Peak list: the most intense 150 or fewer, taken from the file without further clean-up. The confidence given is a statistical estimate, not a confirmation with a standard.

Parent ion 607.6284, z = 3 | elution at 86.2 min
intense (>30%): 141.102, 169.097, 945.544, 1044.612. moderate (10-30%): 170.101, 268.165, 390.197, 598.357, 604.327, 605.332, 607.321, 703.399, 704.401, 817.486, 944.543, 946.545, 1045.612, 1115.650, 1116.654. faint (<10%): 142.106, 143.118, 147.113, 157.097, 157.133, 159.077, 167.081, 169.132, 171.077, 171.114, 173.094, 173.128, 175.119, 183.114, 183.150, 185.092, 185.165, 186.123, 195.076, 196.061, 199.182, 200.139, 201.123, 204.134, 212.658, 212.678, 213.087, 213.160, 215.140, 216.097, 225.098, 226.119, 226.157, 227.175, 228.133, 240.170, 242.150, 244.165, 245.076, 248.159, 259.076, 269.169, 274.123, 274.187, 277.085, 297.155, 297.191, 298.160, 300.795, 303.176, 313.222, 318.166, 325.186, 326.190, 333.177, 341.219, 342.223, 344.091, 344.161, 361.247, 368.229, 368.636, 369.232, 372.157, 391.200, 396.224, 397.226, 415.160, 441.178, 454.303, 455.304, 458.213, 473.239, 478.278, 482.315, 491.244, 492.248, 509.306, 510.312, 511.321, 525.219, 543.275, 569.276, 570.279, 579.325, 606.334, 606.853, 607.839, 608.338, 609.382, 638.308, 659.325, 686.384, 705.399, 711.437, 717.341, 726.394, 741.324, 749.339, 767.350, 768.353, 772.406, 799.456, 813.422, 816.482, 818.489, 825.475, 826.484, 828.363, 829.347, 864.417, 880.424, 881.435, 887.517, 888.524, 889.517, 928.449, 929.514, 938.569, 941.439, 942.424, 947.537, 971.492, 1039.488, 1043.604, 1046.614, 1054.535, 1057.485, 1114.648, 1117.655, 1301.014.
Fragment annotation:
ion	m/z
y1	175.119
b2	225.098
y2	303.176
b4	525.219
y4	569.276
y4 13C	570.279
b5	638.308
y6	741.324
b6-H2O	749.339
b6	767.350
b6 13C	768.353
y7	828.363
b7	880.424
b7 13C	881.435
y8	941.439
y9	1054.535
Call: HSWNLEILSGDHEQR
Confidence: 0.90
Close rivals: -
Error: +1.8 ppm | Intensity explained: 6% | Bond coverage: 10 of 14 | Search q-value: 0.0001 | Observed mass: 1819.863 Da | Stretches of unproven order: H1-S2, W3-N4, G10-D11, H12-E13
Probably mixed in: EM[+15.9949]LNISGPPLK, 2+, precursor 607.83. Ions: y1 147.113, b2 277.085, y4 454.303, y5 511.321, y6 598.357, y7 711.437, y9 938.569

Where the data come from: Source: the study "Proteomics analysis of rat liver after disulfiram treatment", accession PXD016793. The biological source of the sample is Rattus norvegicus. Sample conditions: strain: Sprague-Dawley; material: liver; treatment: disulfiram; dose: 100 mg/kg body weight; medium: standard diet; time: 12 weeks. Proteolytic enzyme: trypsin. Acquisition details: instrument Q Exactive, fragmentation HCD.